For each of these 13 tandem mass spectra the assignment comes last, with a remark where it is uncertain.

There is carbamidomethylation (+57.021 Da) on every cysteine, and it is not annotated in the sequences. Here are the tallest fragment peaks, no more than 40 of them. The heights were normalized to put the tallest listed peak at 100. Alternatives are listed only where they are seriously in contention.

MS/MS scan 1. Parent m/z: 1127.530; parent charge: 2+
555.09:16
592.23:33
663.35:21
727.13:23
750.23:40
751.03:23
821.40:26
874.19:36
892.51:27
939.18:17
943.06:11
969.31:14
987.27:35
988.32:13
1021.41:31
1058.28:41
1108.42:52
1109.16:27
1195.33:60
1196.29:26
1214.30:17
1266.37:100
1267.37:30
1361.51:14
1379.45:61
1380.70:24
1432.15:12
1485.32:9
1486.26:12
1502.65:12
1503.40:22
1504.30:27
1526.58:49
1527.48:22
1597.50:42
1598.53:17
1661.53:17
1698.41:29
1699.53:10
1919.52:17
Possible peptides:
1) AGDDPVTAFIASSEAASAGAESTK selected as M+1	firm, 99%
Interpreted peaks: [(1266.37, "y14"), (1379.45, "y15"), (1195.33, "y13"), (1108.42, "y12"), (1526.58, "y16"), (1597.50, "y17"), (1058.28, "b11"), (750.23, "y8"), (874.19, "b9"), (987.27, "b10"), (592.23, "y6"), (1021.41, "y11"), (1267.37, "y14 iso1"), (1698.41, "y18"), (892.51, "y10"), (821.40, "y9"), (1196.29, "y13 iso1"), (727.13, "b8"), (1503.40, "b16"), (1527.48, "y16 iso1"), (663.35, "y7"), (1661.53, "b18"), (1598.53, "y17 iso1"), (1214.30, "b13-H2O"), (555.09, "b6"), (969.31, "b10-H2O"), (1361.51, "b14"), (988.32, "b10 iso1"), (1699.53, "y18 iso1"), (1485.32, "b16-H2O")]

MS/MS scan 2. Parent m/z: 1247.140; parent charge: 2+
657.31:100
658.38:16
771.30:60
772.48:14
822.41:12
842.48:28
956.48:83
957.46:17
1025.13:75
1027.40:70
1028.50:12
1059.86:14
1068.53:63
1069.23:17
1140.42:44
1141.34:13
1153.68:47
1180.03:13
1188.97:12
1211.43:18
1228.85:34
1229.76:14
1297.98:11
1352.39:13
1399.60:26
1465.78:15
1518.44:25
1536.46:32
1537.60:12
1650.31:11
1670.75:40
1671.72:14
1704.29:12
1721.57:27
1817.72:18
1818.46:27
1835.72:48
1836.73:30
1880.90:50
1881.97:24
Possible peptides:
1) DAGLSPAPIGTLTSALANANPEQQR selected as M+1	firm, 99%
Interpreted peaks: [(657.31, "y5"), (956.48, "y8"), (1025.13, "y20^2"), (1027.40, "y9"), (1068.53, "y21^2"), (771.30, "y6"), (1880.90, "y18"), (1835.72, "b20"), (1153.68, "y23^2"), (1140.42, "y10"), (1670.75, "y16"), (1836.73, "b20 iso1"), (842.48, "y7"), (1721.57, "b19"), (1399.60, "y13"), (1881.97, "y18 iso1"), (1211.43, "y11"), (1817.72, "b20-H2O"), (957.46, "y8 iso1"), (658.38, "y5 iso1"), (1465.78, "b16"), (772.48, "y6 iso1"), (1671.72, "y16 iso1"), (1352.39, "b15"), (1141.34, "y10 iso1"), (1180.03, "y24-H2O^2"), (1188.97, "y24^2"), (1028.50, "y9 iso1"), (822.41, "b9")]

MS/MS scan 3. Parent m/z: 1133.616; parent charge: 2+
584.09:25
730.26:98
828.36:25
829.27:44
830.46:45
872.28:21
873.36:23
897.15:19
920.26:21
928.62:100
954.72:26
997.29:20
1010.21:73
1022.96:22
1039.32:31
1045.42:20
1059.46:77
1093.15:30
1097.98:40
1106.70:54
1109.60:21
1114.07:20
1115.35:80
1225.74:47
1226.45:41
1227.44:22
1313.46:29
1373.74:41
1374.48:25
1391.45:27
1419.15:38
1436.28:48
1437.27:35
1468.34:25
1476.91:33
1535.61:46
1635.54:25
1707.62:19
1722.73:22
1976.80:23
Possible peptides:
1) LINSDSDFFANLVVDAVQAVK selected as M+1	fair, 75%
Interpreted peaks: [(928.62, "y9"), (730.26, "y7"), (1535.61, "b14"), (829.27, "y8"), (1226.45, "y12"), (1373.74, "y13"), (1039.32, "b9"), (1635.54, "y15"), (1722.73, "y16"), (1227.44, "y12 iso1")]

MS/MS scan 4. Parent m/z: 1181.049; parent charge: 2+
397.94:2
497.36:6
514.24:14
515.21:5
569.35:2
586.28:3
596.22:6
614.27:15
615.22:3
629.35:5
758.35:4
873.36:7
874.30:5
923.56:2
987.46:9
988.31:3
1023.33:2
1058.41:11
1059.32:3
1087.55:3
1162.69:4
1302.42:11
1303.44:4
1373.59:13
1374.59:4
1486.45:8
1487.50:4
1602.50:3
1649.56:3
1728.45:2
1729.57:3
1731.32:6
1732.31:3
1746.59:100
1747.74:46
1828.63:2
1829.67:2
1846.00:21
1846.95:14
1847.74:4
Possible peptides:
1) VSGAAEVPYLADENADEDPELR selected as M+1	firm, 99%
Interpreted peaks: [(1746.59, "y15"), (1747.74, "y15 iso1"), (1846.00, "y16"), (614.27, "b7"), (514.24, "y4"), (1846.95, "y16 iso1"), (1373.59, "y12"), (1302.42, "y11 or b13"), (1058.41, "y9 or b11"), (987.46, "b10"), (1486.45, "y13"), (873.36, "y7"), (596.22, "b7-H2O"), (629.35, "y5"), (1374.59, "y12 iso1"), (758.35, "y6"), (1087.55, "y20^2"), (1602.50, "b16"), (1729.57, "y15-NH3"), (586.28, "a7"), (615.22, "b7 iso1"), (1649.56, "y14"), (988.31, "b10 iso1"), (923.56, "y16^2"), (1023.33, "y18^2")]

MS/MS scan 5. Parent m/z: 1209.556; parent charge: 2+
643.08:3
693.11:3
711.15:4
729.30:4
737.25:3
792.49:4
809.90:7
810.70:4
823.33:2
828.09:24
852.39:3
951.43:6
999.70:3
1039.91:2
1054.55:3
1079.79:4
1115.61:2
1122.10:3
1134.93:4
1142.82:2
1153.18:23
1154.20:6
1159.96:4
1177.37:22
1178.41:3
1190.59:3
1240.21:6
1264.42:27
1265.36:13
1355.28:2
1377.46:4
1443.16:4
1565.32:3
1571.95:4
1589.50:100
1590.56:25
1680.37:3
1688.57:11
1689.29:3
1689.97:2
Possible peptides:
1) EEYGSYVPDISPEVDSLGFADK selected as M+1	good, 90%
Interpreted peaks: [(1589.50, "y15"), (1264.42, "y12"), (1590.56, "y15 iso1"), (828.09, "b7"), (1153.18, "b10"), (1177.37, "y11"), (1265.36, "y12 iso1"), (1688.57, "y16"), (1240.21, "b11"), (1154.20, "b10 iso1"), (951.43, "y9"), (711.15, "b6-H2O"), (1377.46, "y13"), (1079.79, "y20^2"), (1178.41, "y11 iso1"), (737.25, "y7"), (1565.32, "b14"), (852.39, "y8"), (1680.37, "b15")]

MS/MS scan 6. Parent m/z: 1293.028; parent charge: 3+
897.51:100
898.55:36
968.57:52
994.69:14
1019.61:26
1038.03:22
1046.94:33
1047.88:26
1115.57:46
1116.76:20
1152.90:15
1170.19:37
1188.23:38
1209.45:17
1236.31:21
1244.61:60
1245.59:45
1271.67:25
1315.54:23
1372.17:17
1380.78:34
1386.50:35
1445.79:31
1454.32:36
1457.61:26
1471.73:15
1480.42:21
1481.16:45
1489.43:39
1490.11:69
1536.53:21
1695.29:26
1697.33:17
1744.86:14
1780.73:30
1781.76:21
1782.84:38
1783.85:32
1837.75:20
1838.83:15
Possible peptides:
1) LSLPAGGATADHPFSNPFGPASPDLAAAEFAPTLVVVGGR selected as M+2	good, 90%
Interpreted peaks: [(897.51, "y9"), (1490.11, "b31^2"), (1244.61, "y12"), (968.57, "y10"), (1115.57, "y11"), (1245.59, "y12 iso1"), (1188.23, "y37^3 or b13"), (1782.84, "y18"), (1170.19, "y24^2"), (1454.32, "b30^2"), (898.55, "y9 iso1"), (1386.50, "y14"), (1380.78, "b29^2"), (1046.94, "b22^2"), (1783.85, "y18 iso1"), (1780.73, "b18"), (1457.61, "y15"), (1019.61, "y21^2"), (1695.29, "b35^2"), (1271.67, "b27-H2O^2"), (1315.54, "y13"), (1038.03, "b22-H2O^2"), (1781.76, "b18 iso1"), (1536.53, "b16"), (1116.76, "y11 iso1"), (1837.75, "b19 or y38^2"), (1209.45, "b25^2"), (1697.33, "y35^2"), (1152.90, "b24^2"), (1744.86, "b36^2")]

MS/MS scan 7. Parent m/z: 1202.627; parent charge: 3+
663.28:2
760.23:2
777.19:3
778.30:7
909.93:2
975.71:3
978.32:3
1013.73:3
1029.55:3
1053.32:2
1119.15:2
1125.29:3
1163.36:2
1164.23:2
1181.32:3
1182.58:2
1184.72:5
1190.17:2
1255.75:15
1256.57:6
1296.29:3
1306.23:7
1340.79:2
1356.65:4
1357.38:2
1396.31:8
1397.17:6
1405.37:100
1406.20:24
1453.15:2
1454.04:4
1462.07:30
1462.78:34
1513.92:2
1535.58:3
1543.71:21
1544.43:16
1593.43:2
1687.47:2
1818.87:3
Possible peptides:
1) TESSLYNPTTSPSLVAHPQALLNEEFSQSQLSK selected as M+2	firm, 98%
Interpreted peaks: [(1405.37, "y26^2"), (1462.07, "y27^2"), (1543.71, "y28^2"), (1255.75, "y23^2"), (1396.31, "y26-H2O^2"), (778.30, "b7-NH3"), (1306.23, "y24^2"), (1356.65, "y25^2"), (1029.55, "y28^3"), (1818.87, "y16"), (1125.29, "y31^3"), (978.32, "y17^2"), (1296.29, "y11"), (1013.73, "y18^2"), (1181.32, "b11"), (1687.47, "y31^2"), (1182.58, "y10"), (1340.79, "b25^2"), (1053.32, "y9"), (1453.15, "y27-H2O^2"), (760.23, "y7-NH3")]

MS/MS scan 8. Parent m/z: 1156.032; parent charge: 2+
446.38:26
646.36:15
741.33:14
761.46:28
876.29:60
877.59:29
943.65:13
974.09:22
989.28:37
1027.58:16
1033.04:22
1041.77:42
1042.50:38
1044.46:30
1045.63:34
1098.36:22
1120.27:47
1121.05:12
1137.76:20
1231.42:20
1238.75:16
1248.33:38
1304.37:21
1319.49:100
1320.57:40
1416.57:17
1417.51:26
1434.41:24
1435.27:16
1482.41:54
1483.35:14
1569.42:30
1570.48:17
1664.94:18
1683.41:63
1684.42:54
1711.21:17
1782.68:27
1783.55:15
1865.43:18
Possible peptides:
1) NLGAGDVNSYAQMIDDAEGLEK selected as M+1	firm, 99%
Interpreted peaks: [(1319.49, "y12"), (1683.41, "y15"), (876.29, "y8"), (1684.42, "y15 iso1"), (1482.41, "y13"), (1120.27, "y10"), (1041.77, "y20^2"), (1320.57, "y12 iso1"), (1248.33, "y11"), (989.28, "y9"), (1569.42, "y14"), (1044.46, "b11-H2O"), (761.46, "y7"), (1782.68, "y16"), (1417.51, "b14-NH3"), (1434.41, "b14"), (1098.36, "y21^2"), (1033.04, "y20-H2O^2"), (974.09, "b10-NH3"), (1304.37, "b13-NH3"), (1231.42, "y11-NH3"), (1570.48, "y14 iso1"), (1416.57, "b14-H2O"), (1435.27, "b14 iso1"), (1783.55, "y16 iso1"), (646.36, "y6"), (741.33, "b8"), (1483.35, "y13 iso1")]

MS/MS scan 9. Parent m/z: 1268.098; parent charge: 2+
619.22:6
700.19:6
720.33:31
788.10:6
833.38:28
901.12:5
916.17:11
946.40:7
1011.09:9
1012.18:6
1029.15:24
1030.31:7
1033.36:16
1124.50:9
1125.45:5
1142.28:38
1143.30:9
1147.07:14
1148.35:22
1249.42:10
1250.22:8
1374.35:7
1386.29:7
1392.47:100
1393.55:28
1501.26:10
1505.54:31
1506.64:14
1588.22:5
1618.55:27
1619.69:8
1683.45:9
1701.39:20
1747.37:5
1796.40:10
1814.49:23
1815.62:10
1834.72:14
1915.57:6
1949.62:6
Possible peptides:
1) IQIDDDSELIDEDSLLTEDDLK selected as M+1	firm, 99%
Interpreted peaks: [(1392.47, "y12"), (1142.28, "b10"), (1505.54, "y13"), (720.33, "y6"), (1393.55, "y12 iso1"), (833.38, "y7"), (1618.55, "y14"), (1029.15, "b9"), (1814.49, "b16"), (1148.35, "y10"), (1701.39, "b15"), (1033.36, "y9"), (1506.64, "y13 iso1"), (1147.07, "y20^2"), (1834.72, "y16"), (916.17, "b8"), (1815.62, "b16 iso1"), (1501.26, "b13"), (1143.30, "b10 iso1"), (1683.45, "b15-H2O"), (1011.09, "b9-H2O"), (1124.50, "b10-H2O"), (1619.69, "y14 iso1"), (1374.35, "y12-H2O"), (1386.29, "b12"), (1030.31, "b9 iso1"), (946.40, "y8"), (1949.62, "y17"), (1915.57, "b17"), (619.22, "y5"), (700.19, "b6")]

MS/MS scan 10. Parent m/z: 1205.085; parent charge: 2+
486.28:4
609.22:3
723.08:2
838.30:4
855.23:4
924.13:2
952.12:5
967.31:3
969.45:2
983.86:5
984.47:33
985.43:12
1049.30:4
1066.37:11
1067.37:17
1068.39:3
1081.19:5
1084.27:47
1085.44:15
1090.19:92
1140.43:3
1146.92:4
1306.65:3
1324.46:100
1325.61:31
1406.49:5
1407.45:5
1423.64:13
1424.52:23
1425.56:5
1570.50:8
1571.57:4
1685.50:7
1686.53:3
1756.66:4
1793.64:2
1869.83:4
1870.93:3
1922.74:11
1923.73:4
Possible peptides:
1) DNPPDLADFVPSGVPNSAEPIEK selected as M+1	firm, 99%
Interpreted peaks: [(1324.46, "y13"), (1090.19, "y21^2"), (1084.27, "b10"), (984.47, "y9"), (1325.61, "y13 iso1"), (1424.52, "b14"), (1067.37, "b10-NH3"), (1085.44, "b10 iso1"), (1423.64, "y14"), (1066.37, "b10-H2O or y10-NH3"), (1922.74, "b19"), (1570.50, "y15"), (983.86, "y19-H2O^2"), (1407.45, "b14-NH3"), (1425.56, "b14 iso1"), (1869.83, "y18"), (1571.57, "y15 iso1"), (1923.73, "b19 iso1"), (838.30, "b8"), (1146.92, "y22^2"), (1756.66, "y17"), (486.28, "y4"), (1140.43, "y11"), (1306.65, "y13-H2O"), (1068.39, "b10-NH3 iso1"), (1870.93, "y18 iso1"), (723.08, "b7"), (1793.64, "b18")]

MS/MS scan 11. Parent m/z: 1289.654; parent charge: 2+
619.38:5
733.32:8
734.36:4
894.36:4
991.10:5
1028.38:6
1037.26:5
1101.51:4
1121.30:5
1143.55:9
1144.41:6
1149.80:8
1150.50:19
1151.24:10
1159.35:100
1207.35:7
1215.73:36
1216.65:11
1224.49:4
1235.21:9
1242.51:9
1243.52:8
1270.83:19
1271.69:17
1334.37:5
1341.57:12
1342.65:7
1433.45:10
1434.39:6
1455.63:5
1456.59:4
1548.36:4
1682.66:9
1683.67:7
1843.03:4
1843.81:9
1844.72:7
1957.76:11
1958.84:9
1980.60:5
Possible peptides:
1) GVLNIVHGTHDVVNNICDDEDIK selected as M+2	firm, 99%
Interpreted peaks: [(1159.35, "b21^2"), (1215.73, "b22^2"), (1341.57, "b13"), (1957.76, "b18"), (1433.45, "y12"), (1958.84, "b18 iso1"), (1143.55, "b11"), (1843.81, "y16"), (1235.21, "y10"), (1682.66, "b16"), (1242.51, "b12"), (1243.52, "b12 iso1"), (733.32, "b7"), (1844.72, "y16 iso1"), (1683.67, "b16 iso1"), (1342.65, "b13 iso1"), (1028.38, "b10"), (1434.39, "y12 iso1"), (1144.41, "b11 iso1"), (1980.60, "y17"), (1455.63, "b14"), (1334.37, "y11"), (1121.30, "y9"), (1101.51, "b20^2"), (1456.59, "b14 iso1"), (1224.49, "b12-H2O"), (734.36, "b7 iso1")]

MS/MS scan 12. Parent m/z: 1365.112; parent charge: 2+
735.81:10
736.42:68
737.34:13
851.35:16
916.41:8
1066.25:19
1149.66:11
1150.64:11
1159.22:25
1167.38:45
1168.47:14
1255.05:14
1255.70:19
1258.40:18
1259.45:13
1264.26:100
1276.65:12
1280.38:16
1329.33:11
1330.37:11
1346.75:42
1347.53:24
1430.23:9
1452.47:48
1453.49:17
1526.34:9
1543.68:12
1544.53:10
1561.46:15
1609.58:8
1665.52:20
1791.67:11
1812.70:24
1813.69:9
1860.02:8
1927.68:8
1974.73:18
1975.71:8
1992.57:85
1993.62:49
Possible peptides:
1) NSPIGATCDFGGVATLTNTDPSSGTCK selected as M+1	good, 90%
Interpreted peaks: [(1264.26, "y25^2"), (1992.57, "b20"), (736.42, "y7"), (1993.62, "b20 iso1"), (1452.47, "y14"), (1167.38, "y11"), (1159.22, "b12-H2O or y23^2"), (1812.70, "y18"), (1665.52, "y17"), (1066.25, "y10"), (1258.40, "b13-H2O"), (1974.73, "b20-H2O"), (1453.49, "y14 iso1"), (1280.38, "y12"), (851.35, "y8"), (1561.46, "b16"), (1255.05, "y25-H2O^2"), (1168.47, "y11 iso1"), (737.34, "y7 iso1"), (1276.65, "b13"), (1543.68, "b16-H2O"), (1330.37, "b14-NH3"), (1329.33, "b14-H2O"), (1813.69, "y18 iso1"), (916.41, "b9"), (1927.68, "y19")]

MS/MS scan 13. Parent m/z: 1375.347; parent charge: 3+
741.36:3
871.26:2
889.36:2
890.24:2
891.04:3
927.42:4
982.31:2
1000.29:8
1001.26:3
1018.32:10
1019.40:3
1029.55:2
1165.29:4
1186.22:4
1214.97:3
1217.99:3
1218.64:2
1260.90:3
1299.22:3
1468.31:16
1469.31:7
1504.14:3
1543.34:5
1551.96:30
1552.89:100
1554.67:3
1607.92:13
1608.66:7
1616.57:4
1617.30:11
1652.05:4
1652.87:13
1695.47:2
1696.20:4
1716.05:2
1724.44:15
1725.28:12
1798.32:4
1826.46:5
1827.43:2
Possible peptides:
1) LLDGAGFGSAEPAPLPAEVSALYDSVFEQ(deam)FDADHSGAVDR selected as M+2	good, 90%
Interpreted peaks: [(1552.89, "y29^2"), (1468.31, "y27^2"), (1724.44, "y33^2"), (1652.87, "y31^2"), (1617.30, "y30^2"), (1018.32, "b11"), (1000.29, "b11-H2O"), (1165.29, "y21^2"), (1798.32, "y34^2"), (1696.20, "y32^2"), (927.42, "y9"), (1299.22, "y38^3"), (1019.40, "b11 iso1"), (1001.26, "b11-H2O iso1"), (1504.14, "y28^2"), (891.04, "y16^2"), (741.36, "y7"), (1260.90, "y37^3"), (889.36, "b10")]

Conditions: Sample source (organism): Oryza sativa. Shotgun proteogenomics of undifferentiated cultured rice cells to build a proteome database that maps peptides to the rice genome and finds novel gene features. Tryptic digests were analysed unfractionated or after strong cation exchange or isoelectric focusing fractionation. Proteolytic enzyme: trypsin. Tandem mass spectra were obtained on LTQ Orbitrap. Fragment masses are of low resolution, good to about 0.5 m/z.